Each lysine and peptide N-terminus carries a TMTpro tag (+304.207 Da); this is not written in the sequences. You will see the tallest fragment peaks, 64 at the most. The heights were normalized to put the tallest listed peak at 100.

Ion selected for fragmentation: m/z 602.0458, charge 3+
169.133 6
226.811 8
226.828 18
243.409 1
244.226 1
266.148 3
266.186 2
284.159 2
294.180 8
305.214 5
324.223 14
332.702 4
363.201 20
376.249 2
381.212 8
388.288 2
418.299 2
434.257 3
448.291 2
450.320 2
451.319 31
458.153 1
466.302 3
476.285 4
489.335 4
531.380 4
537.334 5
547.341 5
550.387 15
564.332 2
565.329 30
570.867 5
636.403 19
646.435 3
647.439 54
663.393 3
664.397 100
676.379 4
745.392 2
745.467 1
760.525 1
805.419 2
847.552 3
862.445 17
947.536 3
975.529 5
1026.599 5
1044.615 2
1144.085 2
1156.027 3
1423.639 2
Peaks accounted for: 451.319 (y1+), 550.387 (y2+), 647.439 (y3+), 324.223 (y3++), 760.525 (y4+), 847.552 (y5+), 570.867 (y8++), 565.329 (b2+), 664.397 (b3+), 1026.599 (b7-H2O+), 537.334 (a2+), 636.403 (a3+), 266.148 (internal-PVS-H2O), 284.159 (internal-PVS), 294.180 (internal-VPP), 381.212 (internal-PPVS), 305.214 (intact tag)
ID: PYVPPVSLPVK [near certain]
Calculated monoisotopic mass: 1803.1155 Da | Share of listed intensity explained: 68% | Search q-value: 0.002 | Organism: Bdellovibrio bacteriovorus

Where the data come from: The protease here was trypsin. Mass spectrometer: Orbitrap Fusion Lumos.